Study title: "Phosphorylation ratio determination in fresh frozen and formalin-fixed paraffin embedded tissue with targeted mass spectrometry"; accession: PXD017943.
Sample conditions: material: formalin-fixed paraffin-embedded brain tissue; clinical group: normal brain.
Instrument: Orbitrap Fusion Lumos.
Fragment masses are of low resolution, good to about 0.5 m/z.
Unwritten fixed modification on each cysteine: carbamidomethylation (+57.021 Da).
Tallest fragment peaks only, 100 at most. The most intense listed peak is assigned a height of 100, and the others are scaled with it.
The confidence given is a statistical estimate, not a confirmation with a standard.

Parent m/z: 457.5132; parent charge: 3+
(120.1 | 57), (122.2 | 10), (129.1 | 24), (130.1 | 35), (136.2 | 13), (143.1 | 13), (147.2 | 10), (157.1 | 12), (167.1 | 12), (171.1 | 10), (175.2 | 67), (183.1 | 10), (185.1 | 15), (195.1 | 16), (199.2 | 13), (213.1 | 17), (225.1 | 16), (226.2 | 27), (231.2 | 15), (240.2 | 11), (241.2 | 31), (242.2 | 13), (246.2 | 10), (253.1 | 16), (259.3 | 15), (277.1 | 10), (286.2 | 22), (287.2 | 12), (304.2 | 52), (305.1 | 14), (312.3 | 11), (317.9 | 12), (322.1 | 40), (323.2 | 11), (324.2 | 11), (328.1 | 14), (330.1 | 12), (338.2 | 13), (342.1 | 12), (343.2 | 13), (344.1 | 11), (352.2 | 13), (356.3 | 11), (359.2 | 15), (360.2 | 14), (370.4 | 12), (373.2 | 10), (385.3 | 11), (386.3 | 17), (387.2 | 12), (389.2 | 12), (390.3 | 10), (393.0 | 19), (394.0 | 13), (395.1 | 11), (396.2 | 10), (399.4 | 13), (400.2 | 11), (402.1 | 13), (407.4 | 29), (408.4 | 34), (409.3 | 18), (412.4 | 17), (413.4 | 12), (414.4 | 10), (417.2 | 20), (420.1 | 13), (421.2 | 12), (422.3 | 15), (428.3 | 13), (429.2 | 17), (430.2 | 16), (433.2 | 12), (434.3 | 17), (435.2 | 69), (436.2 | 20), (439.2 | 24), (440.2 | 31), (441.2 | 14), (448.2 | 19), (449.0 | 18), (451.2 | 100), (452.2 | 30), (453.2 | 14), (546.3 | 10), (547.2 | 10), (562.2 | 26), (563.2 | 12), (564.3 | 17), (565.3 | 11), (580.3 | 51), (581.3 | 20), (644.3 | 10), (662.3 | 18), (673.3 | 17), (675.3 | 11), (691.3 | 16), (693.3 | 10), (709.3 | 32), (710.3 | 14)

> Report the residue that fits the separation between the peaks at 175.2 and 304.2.
Peak-to-peak difference 129.0; matches glutamate (E), residue mass 129.0.

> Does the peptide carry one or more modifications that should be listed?
Yes, phosphorylation on Y1, phosphorylation on T4 and oxidation on M7.

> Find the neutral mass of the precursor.
With 1.00728 as the proton mass, (m/z − 1.00728) × 3 = 1369.518 Da.

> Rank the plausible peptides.
Y(ph)RPT(ph)IEM(ox)ER [strong, 90%]; or M(ox)EGWCQQMER [very weak, 5%]
Different peptides fit this precursor.

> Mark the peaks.
175.2 -> y1, 304.2 -> y2, 451.2 -> y3, 452.2 -> y3 isotope, 580.3 -> y4, 581.3 -> y4 isotope, 693.3 -> y5 or b5-H3PO4

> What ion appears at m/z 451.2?
The m/z 451.2 peak is y3, meaning the last 3 residues (MER), charge 1+.

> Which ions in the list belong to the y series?
y1, y2, y3 and y4.

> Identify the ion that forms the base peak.
The m/z 451.2 peak is y3, meaning the last 3 residues (MER), charge 1+.